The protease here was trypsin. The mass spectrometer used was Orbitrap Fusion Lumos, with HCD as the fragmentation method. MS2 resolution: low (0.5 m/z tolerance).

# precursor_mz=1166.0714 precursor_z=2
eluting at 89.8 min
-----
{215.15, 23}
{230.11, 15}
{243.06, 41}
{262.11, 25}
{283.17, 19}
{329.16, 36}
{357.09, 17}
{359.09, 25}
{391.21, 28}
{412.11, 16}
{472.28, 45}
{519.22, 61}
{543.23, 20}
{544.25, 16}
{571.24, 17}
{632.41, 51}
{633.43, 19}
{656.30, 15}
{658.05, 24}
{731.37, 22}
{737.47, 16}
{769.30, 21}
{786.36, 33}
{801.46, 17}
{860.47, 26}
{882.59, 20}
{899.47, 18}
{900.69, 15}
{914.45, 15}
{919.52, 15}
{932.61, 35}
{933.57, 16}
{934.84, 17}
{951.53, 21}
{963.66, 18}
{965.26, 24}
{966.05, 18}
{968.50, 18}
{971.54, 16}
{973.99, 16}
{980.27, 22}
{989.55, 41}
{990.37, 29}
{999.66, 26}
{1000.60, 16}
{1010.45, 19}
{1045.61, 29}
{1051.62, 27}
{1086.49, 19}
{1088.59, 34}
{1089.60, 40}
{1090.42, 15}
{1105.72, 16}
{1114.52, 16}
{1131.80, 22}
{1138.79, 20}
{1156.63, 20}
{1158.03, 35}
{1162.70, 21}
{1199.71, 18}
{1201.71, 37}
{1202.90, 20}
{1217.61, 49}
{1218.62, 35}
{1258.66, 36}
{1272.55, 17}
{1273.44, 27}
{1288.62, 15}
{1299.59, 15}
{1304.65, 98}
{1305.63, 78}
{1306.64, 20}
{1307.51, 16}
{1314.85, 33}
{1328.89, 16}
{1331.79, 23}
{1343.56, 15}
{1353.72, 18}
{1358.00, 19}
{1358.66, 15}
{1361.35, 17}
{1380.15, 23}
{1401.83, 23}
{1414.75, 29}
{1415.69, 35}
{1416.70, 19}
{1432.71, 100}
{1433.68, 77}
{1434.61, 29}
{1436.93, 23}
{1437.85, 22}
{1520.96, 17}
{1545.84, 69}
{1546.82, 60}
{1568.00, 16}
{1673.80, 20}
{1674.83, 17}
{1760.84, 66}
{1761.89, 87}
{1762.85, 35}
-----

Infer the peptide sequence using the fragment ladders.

The precursor at m/z 1166.0714, charge 2+, has a neutral mass of 2330.128 Da.

y series, read from the C-terminus, beginning at water plus a proton (19.018):
y2 262.11: +243.09 = a mass that would fit D + K/Q, or E + N, or G + W, or R + S
y3 391.21: +129.10 = E
y4 519.22: +128.01 = K/Q
y5 632.41: +113.19 = L/I
y6 731.37: +98.96 = V
y7 860.47: +129.10 = E
y8 989.55: +129.08 = E
y9 1088.59: +99.04 = V
y10 1217.61: +129.02 = E
y11 1304.65: +87.04 = S
y12 1432.71: +128.06 = K/Q
y13 1545.84: +113.13 = L/I
y14 1673.80: +127.96 = K/Q
y15 1760.84: +87.04 = S
Beyond the last y ion, up to the whole peptide (MH+): 570.30 = residues left unassigned

b series from the N-terminal end, starting value H+ (1.007):
b2 243.06: +242.05 = a mass that would fit E + L/I, or K/Q + N
b3 357.09: +114.03 = N
b4 472.28: +115.19 = D
b5 571.24: +98.96 = V
b7 786.36: +215.12 = a mass that would fit K/Q + S, or N + T
b8 899.47: +113.11 = L/I
b10 1114.52: +215.05 = a mass that would fit K/Q + S, or N + T

What the steps support is {242.05}NDVS(K/Q)L(K/Q)SEVEEVL(K/Q)E{243.09}; they leave the rest open. L is written for L/I.

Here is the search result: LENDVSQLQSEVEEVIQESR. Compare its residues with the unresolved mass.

LE weighs 242.127, for the gap of 242.05.
SR weighs 243.133, for the gap of 243.09.
Total: 2330.124 Da calculated, 2330.128 Da from the precursor.

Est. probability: 99%
Interpreted peaks:
y12: 1432.71
y11: 1304.65
y15 isotope: 1761.89
y11 isotope: 1305.63
y12 isotope: 1433.68
y13: 1545.84
y15: 1760.84
y4: 519.22
y13 isotope: 1546.82
y5: 632.41
y10: 1217.61
b4: 472.28
b2: 243.06
y8: 989.55
a3: 329.16
prec-NH3++: 1158.03
y10 isotope: 1218.62
y12-NH3: 1415.69
y9: 1088.59
b7: 786.36
y12-H2O: 1414.75
y8 isotope: 990.37
y3: 391.21
y7: 860.47
y2: 262.11
a2: 215.15
y6: 731.37
b7-NH3: 769.30
a5: 543.23
y14: 1673.80
y12-NH3 isotope: 1416.70
b9-NH3: 1010.45
y5 isotope: 633.43
b8: 899.47
b3: 357.09
y14 isotope: 1674.83
b5: 571.24
y8-H2O: 971.54
b10: 1114.52